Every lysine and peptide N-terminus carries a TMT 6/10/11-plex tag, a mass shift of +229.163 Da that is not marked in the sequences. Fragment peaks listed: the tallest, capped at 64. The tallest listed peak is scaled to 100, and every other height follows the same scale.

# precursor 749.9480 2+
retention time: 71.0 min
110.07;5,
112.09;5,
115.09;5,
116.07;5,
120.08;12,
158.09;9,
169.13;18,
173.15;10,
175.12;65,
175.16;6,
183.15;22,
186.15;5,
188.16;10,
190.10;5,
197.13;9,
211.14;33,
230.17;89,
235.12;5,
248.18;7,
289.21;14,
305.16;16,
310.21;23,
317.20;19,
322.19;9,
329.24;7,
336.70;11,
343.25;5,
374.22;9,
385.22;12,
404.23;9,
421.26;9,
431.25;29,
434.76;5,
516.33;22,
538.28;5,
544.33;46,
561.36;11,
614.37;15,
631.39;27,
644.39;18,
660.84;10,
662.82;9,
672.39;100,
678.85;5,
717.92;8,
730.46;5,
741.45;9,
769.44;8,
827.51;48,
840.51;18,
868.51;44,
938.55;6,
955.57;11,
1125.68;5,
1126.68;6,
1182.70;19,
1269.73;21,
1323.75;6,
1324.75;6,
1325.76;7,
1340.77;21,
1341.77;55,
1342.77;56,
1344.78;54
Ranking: {"SGGLLLSRDVPR": "near certain, 99%"}
Mods: only the fixed ones
Molecular formula: C62[13C]4H116N19[15N]O19
Calculated mass: 1497.8830 Da
Error: -1.0 ppm
Backbone bonds with an ion: 6 of 11
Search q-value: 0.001
Protein's organism: Equus caballus
Peaks accounted for:
175.12  y1
955.57  y8
1125.68  y10
1182.70  y11
317.20  b1
374.22  b2
431.25  b3
544.33  b4
614.37  b10++
158.09  y1-NH3
938.55  y8-NH3
289.21  a1
516.33  a4
112.09  imm(R-NH3)
230.17  intact tag
1126.68  y10 iso1

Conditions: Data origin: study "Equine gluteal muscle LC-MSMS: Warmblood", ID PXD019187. The material is from Equus caballus. Conditions of this sample: strain: Warmblood; material: gluteus medius muscle; mixed groups: myofibrillar myopathy and control horses in one TMT10 set; extract: RIPA buffer protein extract, tryptic peptides. enzyme=trypsin. MS used: Q Exactive HF.